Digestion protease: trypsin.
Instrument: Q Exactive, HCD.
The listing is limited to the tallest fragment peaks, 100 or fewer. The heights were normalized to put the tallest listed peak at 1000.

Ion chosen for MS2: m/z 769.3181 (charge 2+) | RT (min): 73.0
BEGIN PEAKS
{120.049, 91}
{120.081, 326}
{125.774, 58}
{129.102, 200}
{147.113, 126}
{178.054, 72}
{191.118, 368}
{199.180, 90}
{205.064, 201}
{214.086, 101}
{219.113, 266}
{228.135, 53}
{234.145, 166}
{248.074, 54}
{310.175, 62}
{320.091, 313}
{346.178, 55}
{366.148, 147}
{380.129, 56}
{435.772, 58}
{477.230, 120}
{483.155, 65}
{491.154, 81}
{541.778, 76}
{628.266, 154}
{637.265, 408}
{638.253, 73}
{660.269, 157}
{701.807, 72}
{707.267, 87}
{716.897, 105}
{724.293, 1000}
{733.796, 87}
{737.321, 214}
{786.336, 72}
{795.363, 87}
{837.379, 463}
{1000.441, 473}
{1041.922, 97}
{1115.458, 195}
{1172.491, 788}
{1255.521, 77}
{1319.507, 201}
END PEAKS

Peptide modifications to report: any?
Yes, as follows: oxidation on M3 and carbamidomethylation on C9.

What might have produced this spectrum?
AFM[Oxidation]GDYLSC[Carbamidomethyl]NESK
Est. probability: 99%

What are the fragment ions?
147.113 is y1, 234.145 is y2, 477.230 is y4, 637.265 is y5, 724.293 is y6, 837.379 is y7, 1000.441 is y8, 1115.458 is y9, 1172.491 is y10, 660.269 is y11++, 733.796 is y12++, 219.113 is b2, 366.148 is b3, 129.102 is y1-H2O, 707.267 is y6-NH3, 1255.521 is y11-CH4SO, 628.266 is y11-CH4SO++, 191.118 is a2, 737.321 is precursor-CH4SO++, 205.064 is M[Oxidation]G internal, 320.091 is M[Oxidation]GD internal, 483.155 is M[Oxidation]GDY internal, 491.154 is SC[Carbamidomethyl]NE internal, 120.081 is immonium F

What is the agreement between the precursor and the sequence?
The calculated value is m/z 769.3185, and the resulting error is -0.5 ppm.

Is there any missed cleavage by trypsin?
There are none.

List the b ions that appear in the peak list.
b2 and b3.

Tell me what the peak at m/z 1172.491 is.
It is y10 at m/z 1172.491: the last 10 residues (GDYLSCNESK), charge 1+.